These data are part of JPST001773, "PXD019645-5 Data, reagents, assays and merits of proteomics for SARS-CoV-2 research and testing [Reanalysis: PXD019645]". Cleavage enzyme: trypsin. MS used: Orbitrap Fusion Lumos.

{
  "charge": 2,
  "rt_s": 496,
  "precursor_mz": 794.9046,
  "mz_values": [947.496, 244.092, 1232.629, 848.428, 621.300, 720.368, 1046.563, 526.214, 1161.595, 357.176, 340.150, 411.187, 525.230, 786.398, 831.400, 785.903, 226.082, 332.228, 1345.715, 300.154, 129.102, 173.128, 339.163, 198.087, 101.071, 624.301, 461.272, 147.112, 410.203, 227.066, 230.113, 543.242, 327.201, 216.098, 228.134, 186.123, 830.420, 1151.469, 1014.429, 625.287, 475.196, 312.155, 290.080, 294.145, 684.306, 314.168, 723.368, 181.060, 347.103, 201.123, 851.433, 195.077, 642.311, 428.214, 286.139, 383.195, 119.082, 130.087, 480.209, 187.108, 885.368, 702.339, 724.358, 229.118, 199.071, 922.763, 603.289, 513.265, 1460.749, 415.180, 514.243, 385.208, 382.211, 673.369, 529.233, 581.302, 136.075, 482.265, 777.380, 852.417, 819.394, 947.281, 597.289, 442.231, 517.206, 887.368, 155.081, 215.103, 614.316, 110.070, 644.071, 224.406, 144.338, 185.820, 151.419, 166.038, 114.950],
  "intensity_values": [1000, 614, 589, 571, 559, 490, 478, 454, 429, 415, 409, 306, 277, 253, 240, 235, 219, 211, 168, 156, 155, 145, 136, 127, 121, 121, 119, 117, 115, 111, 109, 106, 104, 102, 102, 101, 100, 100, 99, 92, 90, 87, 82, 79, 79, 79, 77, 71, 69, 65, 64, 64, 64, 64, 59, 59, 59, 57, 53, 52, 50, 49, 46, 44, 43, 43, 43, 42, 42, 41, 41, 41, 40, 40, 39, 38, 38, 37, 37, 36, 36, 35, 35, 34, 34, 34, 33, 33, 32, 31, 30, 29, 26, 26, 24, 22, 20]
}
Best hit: QDLADVVQVC(cam)EGKK
ID confidence: firm, 99%
PTMs: carbamidomethylation on C10; Formula: C66H113N19O24S; Monoisotopic mass: 1587.7927 Da; Error: +1.3 ppm; Explained intensity: 85%; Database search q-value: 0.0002; Measured neutral mass: 1587.795 Da; Stretches of unproven order: G12-K13
Annotated peaks: a1 101.07 | y1-18 129.10 | y1-17 130.09 | y1 147.11 | internal GK 186.12 | internal DV-28 187.11 | internal DL-28 201.12 | internal DV 215.10 | a2 216.10 | b2-18 226.08 | b2-17 227.07 | internal VQ 228.13 | internal DL 229.12 | b2 244.09 | internal ADV 286.14 | internal C(cam)E 290.08 | internal DLA 300.15 | internal DVV 314.17 | internal VVQ 327.20 | y3 332.23 | b3-18 339.16 | b3-17 340.15 | internal C(cam)EG 347.10 | b3 357.18 | internal ADVV 385.21 | b4-18 410.20 | b4-17 411.19 | internal DLAD 415.18 | b4 428.21 | internal DVVQ 442.23 | y4 461.27 | internal C(cam)EGK 475.20 | internal QVC(cam)E 517.21 | b5-18 525.23 | b5-17 526.21 | b5 543.24 | y10(2+) 581.30 | y5-18 603.29 | a6 614.32 | y5 621.30 | b6-18 624.30 | b6-17 625.29 | b6 642.31 | y12(2+) 673.37 | y6 720.37 | b7-18 723.37 | b7-17 724.36 | prec-18(2+) 785.90 | prec-17(2+) 786.40 | y7-18 830.42 | y7-17 831.40 | y7 848.43 | b8-18 851.43 | b8-17 852.42 | y8 947.50 | y9 1046.56 | y10 1161.60 | y11 1232.63 | y12 1345.72 | y13 1460.75